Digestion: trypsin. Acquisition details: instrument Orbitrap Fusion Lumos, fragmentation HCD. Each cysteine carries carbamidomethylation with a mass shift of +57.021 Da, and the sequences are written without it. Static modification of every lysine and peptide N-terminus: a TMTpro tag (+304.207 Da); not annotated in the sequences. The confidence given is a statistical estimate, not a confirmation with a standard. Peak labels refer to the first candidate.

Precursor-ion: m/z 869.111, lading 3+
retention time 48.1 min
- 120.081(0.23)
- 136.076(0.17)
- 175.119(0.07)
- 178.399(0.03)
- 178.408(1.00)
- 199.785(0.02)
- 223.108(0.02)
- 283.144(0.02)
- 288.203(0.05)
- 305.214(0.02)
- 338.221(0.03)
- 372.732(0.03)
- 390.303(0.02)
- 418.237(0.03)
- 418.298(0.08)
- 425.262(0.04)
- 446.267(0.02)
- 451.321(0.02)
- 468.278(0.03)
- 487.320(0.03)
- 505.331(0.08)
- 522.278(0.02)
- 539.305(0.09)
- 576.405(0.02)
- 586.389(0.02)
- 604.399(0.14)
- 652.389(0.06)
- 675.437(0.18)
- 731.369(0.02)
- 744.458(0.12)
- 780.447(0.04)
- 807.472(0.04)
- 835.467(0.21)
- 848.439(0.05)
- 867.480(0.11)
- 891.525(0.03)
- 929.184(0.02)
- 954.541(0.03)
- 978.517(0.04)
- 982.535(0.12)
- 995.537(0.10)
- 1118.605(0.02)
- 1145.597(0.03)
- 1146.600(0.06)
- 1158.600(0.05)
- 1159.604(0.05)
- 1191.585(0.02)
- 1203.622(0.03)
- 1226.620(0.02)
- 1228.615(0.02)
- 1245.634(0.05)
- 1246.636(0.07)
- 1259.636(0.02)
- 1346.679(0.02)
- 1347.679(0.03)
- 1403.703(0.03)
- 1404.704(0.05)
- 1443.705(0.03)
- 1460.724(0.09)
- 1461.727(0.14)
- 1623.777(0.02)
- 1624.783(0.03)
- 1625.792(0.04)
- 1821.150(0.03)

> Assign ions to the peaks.
- 120.081: Imm-F
- 835.467: b5
- 675.437: b4
- 136.076: Imm-Y
- 1461.727: y13 iso1
- 604.399: b3
- 982.535: b6
- 867.480: y7
- 995.537: y8
- 539.305: y4
- 1460.724: y13
- 505.331: b2
- 418.298: b1
- 175.119: y1
- 1246.636: y10 iso1
- 652.389: y5
- 1159.604: y9 iso1
- 288.203: y2
- 1158.600: y9
- 1245.634: y10
- 1404.704: y12 iso1
- 425.262: y3
- 807.472: a5
- 780.447: y6
- 978.517: y8-NH3
- 1625.792: y14 iso2
- 1347.679: y11 iso1
- 1145.597: b7
- 1403.703: y12
- 954.541: a6
- 1624.783: y14 iso1
- 1443.705: y13-NH3
- 487.320: b2-H2O
- 586.389: b3-H2O
- 576.405: a3
- 1346.679: y11
- 1228.615: y10-NH3
- 305.214: whole tag
- 522.278: y4-NH3
- 1623.777: y14
- 1259.636: b9
- 390.303: a1

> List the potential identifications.
LSVACFYGGTSYQSQINHIR
Posterior probability: 99%

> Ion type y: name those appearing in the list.
y1, y2, y3, y4, y5, y6, y7, y8, y9, y10, y11, y12, y13 and y14.

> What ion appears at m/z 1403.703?
The ion observed at m/z 1403.703 is y12. It represents the last 12 residues (GTSYQSQINHIR), charge 1+.

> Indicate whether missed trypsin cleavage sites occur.
It has none.

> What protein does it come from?
ATP-dependent RNA helicase DDX50 (DDX50, Q9BQ39), residues 238 to 257.